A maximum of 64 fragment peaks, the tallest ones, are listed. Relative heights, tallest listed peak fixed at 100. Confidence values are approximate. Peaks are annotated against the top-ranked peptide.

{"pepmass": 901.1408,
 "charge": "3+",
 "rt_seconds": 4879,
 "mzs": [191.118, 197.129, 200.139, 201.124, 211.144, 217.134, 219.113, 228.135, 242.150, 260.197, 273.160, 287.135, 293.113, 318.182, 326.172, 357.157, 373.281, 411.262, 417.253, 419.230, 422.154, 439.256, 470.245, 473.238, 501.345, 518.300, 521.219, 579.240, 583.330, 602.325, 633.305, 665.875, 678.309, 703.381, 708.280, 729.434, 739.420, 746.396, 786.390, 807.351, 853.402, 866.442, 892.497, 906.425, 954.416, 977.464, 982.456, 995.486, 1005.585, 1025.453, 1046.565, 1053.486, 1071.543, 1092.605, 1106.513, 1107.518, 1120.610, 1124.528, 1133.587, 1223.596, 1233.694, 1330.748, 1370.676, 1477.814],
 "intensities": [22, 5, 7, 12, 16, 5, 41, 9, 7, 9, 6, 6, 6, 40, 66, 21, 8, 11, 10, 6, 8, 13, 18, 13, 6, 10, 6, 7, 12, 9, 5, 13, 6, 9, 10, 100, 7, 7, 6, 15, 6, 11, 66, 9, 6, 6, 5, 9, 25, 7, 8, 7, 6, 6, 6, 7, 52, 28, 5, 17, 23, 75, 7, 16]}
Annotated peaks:
260.197 → y2
373.281 → y3
501.345 → y4
729.434 → y6
892.497 → y7
1005.585 → y8
1120.610 → y9
1233.694 → y10
1330.748 → y11
665.875 → y11^2
1477.814 → y12
219.113 → b2
318.182 → b3
417.253 → b4
518.300 → b5
703.381 → b7
866.442 → b8
995.486 → b9
1124.528 → b10
1223.596 → b11
1370.676 → b12
1133.587 → y19-H2O^2
1106.513 → b10-H2O
191.118 → a2
201.124 → internal VT
211.144 → internal PL
242.150 → internal QL
287.135 → internal TGQ
293.113 → internal YE
326.172 → internal PLD
357.157 → internal PMQ
422.154 → internal YEE
439.256 → internal PLDI
470.245 → internal PMQL
473.238 → internal EVFP
583.330 → internal PMQLL
1107.518 → b10-H2O 13C
Ranked matches:
* AFVVTGQYEEVFPLDIYPMQLLK at M+1 (90%)
Modifications: none | Backbone bonds with an ion: 18 of 22 | Observed mass: 2700.401 Da (M+1 peak) | Order not shown by the fragments: A1-F2, G6-Q7, P18-M19, L22-K23

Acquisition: The sample derives from Maribacter sp. MAR_2009_72. The study asks how particle-associated Maribacter strains degrade laminarin without a canonical polysaccharide utilization locus. Maribacter sp. MAR_2009_72 was grown on limiting casamino acids alone or with added laminarin, glucose or galactose, in triplicate cultures, and whole-cell proteomes were compared. Sample details: strain: MAR_2009_72 (DSM 29384); material: cells; medium: HaHa_100V with 0.3 g/L casamino acids; treatment: galactose; dose: 2 g/L; time: harvest at OD600 0.25. The peptides result from digestion with trypsin. Measured on Q Exactive HF (HCD).